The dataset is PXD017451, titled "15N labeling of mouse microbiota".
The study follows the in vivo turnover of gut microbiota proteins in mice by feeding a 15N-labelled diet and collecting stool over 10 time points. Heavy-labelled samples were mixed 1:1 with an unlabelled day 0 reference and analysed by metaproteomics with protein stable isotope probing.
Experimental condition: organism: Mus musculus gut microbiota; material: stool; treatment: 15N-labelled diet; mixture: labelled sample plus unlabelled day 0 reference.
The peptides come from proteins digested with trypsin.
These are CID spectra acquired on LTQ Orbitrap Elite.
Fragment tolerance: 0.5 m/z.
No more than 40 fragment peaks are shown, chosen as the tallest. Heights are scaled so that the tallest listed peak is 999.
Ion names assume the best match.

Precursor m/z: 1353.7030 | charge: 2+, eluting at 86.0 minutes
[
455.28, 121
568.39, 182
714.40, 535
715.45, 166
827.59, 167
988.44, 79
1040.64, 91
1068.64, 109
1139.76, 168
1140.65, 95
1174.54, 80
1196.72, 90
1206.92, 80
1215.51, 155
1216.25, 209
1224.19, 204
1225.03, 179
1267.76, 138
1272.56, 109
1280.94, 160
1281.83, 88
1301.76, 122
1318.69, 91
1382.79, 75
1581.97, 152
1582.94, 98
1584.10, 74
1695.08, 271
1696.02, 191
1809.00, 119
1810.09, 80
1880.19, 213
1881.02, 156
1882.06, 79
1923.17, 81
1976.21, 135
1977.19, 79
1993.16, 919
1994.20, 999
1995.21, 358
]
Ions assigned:
* 714.40 = y6
* 827.59 = y7
* 1923.17 = y19
* 1068.64 = b10
* 1139.76 = b11
* 1196.72 = b12
* 1267.76 = b13
* 1581.97 = b16
* 1695.08 = b17
* 1809.00 = b18
* 1880.19 = b19
* 1993.16 = b20
* 1224.19 = b24²⁺
* 1280.94 = b25²⁺
* 1976.21 = b20-NH3
* 1040.64 = a10
* 715.45 = y6 isotope
* 1140.65 = b11 isotope
* 1582.94 = b16 isotope
* 1696.02 = b17 isotope
* 1810.09 = b18 isotope
* 1881.02 = b19 isotope
* 1977.19 = b20-NH3 isotope
* 1994.20 = b20 isotope
Possible peptides:
  TNDRPSIGNLAGANSLLNALPEEVIQ 99%
Mass error: -2.6 ppm; Cleavages seen: 12 of 25; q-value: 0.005; Measured neutral mass: 2705.391 Da; Specificity: one end was not made by the enzyme; Residues the ladder does not order: T1-I7, G8-L10, N14-L16, P21-V24